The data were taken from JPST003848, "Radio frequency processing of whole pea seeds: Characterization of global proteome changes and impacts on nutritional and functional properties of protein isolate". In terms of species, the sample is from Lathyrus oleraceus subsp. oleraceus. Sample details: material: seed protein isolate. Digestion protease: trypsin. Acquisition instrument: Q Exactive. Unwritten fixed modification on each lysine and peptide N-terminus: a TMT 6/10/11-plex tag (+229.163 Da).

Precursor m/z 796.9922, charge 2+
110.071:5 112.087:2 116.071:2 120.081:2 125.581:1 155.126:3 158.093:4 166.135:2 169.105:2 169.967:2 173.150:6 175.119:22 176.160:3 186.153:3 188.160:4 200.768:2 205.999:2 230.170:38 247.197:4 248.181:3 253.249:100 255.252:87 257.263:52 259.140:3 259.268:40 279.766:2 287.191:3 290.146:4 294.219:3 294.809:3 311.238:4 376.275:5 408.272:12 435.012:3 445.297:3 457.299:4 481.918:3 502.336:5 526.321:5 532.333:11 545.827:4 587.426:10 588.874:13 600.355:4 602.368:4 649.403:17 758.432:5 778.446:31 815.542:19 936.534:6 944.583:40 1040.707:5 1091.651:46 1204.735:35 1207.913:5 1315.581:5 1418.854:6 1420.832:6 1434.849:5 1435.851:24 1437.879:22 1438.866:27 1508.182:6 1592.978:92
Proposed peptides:
1. KLDEFLLTR (99%)
Modifications: only the fixed ones; Theoretical neutral mass: 1591.9703 Da; Precursor error: -0.3 ppm; Share of listed intensity explained: 41%; Bond coverage: 6 of 8; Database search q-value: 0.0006; Source protein: Translation elongation factor EF1B beta/delta subunit guanine nucleotide exchange domain-containing protein (KIW84_040318, A0A9D4X5T2); Organism: Pisum sativum; Residues whose order the peaks leave open: L2-D3, L7-T8
Labelled peaks: imm. R-NH3 (112.087), imm. F (120.081), y(1)-NH3 (158.093), y(1) (175.119), intact tag (230.170), y(2)-NH3 (259.140), y(4) (502.336), b(1) (587.426), y(5) (649.403), y(6) (778.446), b(3) (815.542), b(4) (944.583), b(5) (1091.651), b(6) (1204.735), precursor (1592.978)